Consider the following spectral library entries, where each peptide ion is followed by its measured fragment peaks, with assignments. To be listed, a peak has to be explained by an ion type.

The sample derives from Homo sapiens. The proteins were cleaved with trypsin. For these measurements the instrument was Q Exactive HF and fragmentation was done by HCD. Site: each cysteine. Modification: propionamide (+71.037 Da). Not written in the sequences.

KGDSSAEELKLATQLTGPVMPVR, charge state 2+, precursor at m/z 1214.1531
2057.07 : 11 b20
1882.06 : 12 y17
1753.01 : 24 y16
1623.97 : 36 y15
1571.84 : 19 b15
1510.88 : 59 y14
1458.75 : 13 b14
1382.79 : 90 y13
1330.69 : 11 b13
1269.70 : 100 y12
1229.64 : 35 b12
1205.65 : 96 prec-NH3++
1205.16 : 54 prec-H2O++
1198.66 : 54 y11
1158.60 : 44 b11
1150.60 : 31 y22++ iso1
1150.10 : 15 y22++
1141.59 : 11 b11-NH3
1140.60 : 22 b11-H2O
1097.61 : 23 y10
1064.08 : 29 y20++
1045.52 : 52 b10
969.55 : 23 y9
917.42 : 49 b9
856.47 : 33 y8
804.34 : 31 b8
755.42 : 37 y7
698.40 : 15 y6
675.30 : 24 b7
546.25 : 11 b6
502.28 : 13 y4
371.24 : 22 y3
175.12 : 16 y1
Conf.: 99%

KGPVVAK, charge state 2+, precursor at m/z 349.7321
570.36 : 29 y6
552.35 : 8 b6
513.34 : 7 y5
341.22 : 20 prec-NH3++
317.22 : 9 y3
254.15 : 5 int GPV
218.15 : 16 y2
169.10 : 7 b2-NH3
147.11 : 41 y1
130.09 : 32 y1-NH3
129.10 : 81 y1-H2O
101.11 : 5 a1
84.08 : 100 imm K-NH3
72.08 : 11 imm V
70.07 : 48 imm P
Conf.: 99%

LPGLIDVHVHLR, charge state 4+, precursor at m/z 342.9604
875.48 : 33 y7
760.46 : 10 y6
661.39 : 47 y5
579.84 : 31 y10++
524.33 : 85 y4
496.28 : 23 int PGLID
494.79 : 42 y8++
438.25 : 59 y7++
425.26 : 69 y3
419.25 : 13 y11+++
380.73 : 51 y6++
352.16 : 13 int DVH
331.20 : 100 y5++
314.69 : 14 y11++++
288.20 : 20 y2
268.17 : 49 b3
254.16 : 27 y6+++
237.13 : 31 int VH
229.12 : 12 int ID
211.14 : 13 b2
209.14 : 17 int VH-CO
201.12 : 12 int ID-CO
183.15 : 21 a2
175.12 : 37 y1
171.11 : 15 int GL
155.08 : 37 int PG
143.12 : 46 int GL-CO
127.09 : 11 int PG-CO
110.07 : 61 imm H
Conf.: 99%

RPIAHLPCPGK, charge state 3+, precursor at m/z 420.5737
688.42 : 17 b6
575.34 : 100 b5
572.28 : 54 y5
547.35 : 15 a5
475.23 : 18 y4
438.28 : 69 b4
301.19 : 98 y3
288.17 : 59 b5++
286.65 : 23 y5++
175.12 : 60 b3-H2O++
147.11 : 27 y1
130.09 : 20 y1-NH3
129.10 : 93 y1-H2O
110.07 : 85 imm H
Conf.: 99%